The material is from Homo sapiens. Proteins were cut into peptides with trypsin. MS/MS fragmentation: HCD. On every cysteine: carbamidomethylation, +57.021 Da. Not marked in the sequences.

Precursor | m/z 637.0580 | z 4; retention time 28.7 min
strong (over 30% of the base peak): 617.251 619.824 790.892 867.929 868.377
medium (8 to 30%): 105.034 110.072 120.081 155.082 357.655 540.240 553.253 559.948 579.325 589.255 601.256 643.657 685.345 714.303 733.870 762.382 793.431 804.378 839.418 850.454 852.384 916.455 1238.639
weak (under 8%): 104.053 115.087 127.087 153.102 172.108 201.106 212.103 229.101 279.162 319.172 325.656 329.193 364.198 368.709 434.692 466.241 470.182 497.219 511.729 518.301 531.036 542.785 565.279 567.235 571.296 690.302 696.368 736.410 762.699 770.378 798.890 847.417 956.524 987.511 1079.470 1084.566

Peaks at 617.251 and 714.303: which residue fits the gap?
Subtraction gives 97.052, which matches the residue mass of proline (P) (97.053).

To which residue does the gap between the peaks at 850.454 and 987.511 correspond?
Observed 137.057, residue mass 137.059, matched to histidine (H).

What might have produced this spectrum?
GM[+15.9949]QHFPPGPGGPMPGPHGGPGGPVGPR
Certainty: 0.99

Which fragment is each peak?
619.824 = y14 2+, 790.892 = y18 2+, 868.377 = b8, 617.251 = b5, 867.929 = y20 2+, 839.418 = y19 2+, 559.948 = y19 3+, 733.870 = y16 2+, 762.382 = y17 2+, 850.454 = y10, 120.081 = immonium F, 916.455 = y21 2+, 1238.639 = y14, 357.655 = b6 2+, 155.082 = internal PG, 110.072 = immonium H, 714.303 = b6, 553.253 = b5-CH4SO, 804.378 = b8-CH4SO, 643.657 = y22 3+, 685.345 = y15 2+, 589.255 = a5, 793.431 = y9, 540.240 = b11 2+, 1079.470 = b11, 127.087 = internal PG-CO, 212.103 = internal GPG, 104.053 = immonium M, 201.106 = internal PM-CO, 542.785 = y12 2+, 511.729 = b10 2+, 434.692 = b8 2+, 736.410 = y8, 229.101 = internal PM, 329.193 = y3, 1084.566 = y12, 470.182 = b4, 571.296 = y13 2+, 987.511 = y11, 368.709 = y8 2+

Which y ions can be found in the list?
y3, y8, y9, y10, y11, y12, y13, y14, y15, y16, y17, y18, y19, y20, y21 and y22.

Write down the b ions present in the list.
b4, b5, b6, b8, b10 and b11.